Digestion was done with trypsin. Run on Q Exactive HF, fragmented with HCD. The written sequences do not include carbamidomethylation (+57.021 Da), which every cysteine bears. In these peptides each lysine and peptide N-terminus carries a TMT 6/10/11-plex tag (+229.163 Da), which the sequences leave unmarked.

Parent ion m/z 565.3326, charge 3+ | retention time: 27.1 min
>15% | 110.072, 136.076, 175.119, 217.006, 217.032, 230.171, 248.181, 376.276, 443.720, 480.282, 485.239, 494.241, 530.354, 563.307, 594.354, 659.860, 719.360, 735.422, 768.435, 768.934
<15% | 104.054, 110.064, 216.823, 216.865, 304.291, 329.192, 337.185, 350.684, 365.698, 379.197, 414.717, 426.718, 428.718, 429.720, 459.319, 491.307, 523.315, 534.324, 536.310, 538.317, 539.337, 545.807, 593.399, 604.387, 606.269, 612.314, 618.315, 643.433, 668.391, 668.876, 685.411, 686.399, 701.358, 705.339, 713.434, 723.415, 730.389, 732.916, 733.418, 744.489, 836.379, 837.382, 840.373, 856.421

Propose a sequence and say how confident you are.
EKQDMLDK 0.95

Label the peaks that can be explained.
104.054 (imm. M) | 230.171 (intact tag) | 376.276 (y1) | 480.282 (b4++) | 491.307 (y2) | 545.807 (b5++) | 604.387 (y3) | 659.860 (b7++) | 668.391 (y7++) | 735.422 (y4)